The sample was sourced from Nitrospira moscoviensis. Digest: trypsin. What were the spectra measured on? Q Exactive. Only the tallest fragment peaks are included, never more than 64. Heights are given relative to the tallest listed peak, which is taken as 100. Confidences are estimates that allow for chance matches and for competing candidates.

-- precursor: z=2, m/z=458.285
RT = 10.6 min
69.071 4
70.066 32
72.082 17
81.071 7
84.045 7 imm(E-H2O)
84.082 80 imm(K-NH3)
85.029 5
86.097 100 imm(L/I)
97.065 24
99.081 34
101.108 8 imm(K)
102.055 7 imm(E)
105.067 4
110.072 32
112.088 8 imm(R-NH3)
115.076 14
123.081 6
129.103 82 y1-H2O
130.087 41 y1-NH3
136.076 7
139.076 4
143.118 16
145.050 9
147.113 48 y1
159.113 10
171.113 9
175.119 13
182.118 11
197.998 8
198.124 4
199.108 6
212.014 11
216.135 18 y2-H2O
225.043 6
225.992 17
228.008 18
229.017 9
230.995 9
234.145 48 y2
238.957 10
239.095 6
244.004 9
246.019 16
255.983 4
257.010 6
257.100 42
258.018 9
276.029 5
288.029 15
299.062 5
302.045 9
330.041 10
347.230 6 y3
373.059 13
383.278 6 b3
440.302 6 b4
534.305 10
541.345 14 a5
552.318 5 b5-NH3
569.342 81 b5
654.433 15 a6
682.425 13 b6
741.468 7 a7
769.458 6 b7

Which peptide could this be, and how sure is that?
RLIGEISK
Estimated confidence: confident
Other candidates: none

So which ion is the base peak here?
m/z 86.097 is identified as imm(L/I), representing the immonium ion of leucine or isoleucine.

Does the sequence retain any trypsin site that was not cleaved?
1 found, after R1.

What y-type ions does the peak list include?
y1, y2 and y3.

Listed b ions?
b3, b4, b5, b6 and b7.